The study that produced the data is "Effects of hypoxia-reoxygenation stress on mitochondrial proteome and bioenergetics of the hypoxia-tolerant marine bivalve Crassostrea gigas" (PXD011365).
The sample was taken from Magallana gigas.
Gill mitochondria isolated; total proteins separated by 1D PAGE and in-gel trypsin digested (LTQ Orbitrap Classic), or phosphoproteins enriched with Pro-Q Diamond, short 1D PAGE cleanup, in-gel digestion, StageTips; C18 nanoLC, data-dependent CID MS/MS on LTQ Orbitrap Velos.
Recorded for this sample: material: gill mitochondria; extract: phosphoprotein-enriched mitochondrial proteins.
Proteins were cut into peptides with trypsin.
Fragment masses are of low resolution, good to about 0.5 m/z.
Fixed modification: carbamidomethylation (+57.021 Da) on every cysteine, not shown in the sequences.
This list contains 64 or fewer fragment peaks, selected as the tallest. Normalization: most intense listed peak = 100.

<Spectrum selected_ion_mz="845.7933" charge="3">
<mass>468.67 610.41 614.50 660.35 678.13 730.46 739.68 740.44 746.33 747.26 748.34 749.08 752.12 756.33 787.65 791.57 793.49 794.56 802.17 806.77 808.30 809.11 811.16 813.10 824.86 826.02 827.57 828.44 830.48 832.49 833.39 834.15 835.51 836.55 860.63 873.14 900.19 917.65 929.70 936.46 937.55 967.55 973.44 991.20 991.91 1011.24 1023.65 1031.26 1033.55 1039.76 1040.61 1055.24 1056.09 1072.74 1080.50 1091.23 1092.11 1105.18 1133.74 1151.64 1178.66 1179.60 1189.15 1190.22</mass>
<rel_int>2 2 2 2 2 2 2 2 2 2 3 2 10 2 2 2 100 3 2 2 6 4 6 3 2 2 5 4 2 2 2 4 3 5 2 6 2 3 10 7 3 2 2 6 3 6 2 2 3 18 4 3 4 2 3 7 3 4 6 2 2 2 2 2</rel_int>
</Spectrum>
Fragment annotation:
936.46 y8
752.12 y13++
873.14 y15++
929.70 y16++
1011.24 y17++
1039.76 y18++
1105.18 y19++
1133.74 y20++
1190.22 y21++
793.49 y21+++
1033.55 b10
917.65 b17++
660.35 b7-H2O
937.55 y8 isotope
Sequence: VGLGMGYLELPQVEIPHNVLTQK
Conf.: almost certain, 99%
PTMs: none | Chemical formula: C115H187N29O33S | Calculated monoisotopic mass: 2534.3567 Da | Precursor error: +0.5 ppm | Bonds covered: 10 of 22 | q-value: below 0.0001 | Order taken from the database: V1-G2, E9-L10, P11-I15, P16-H17, N18-K23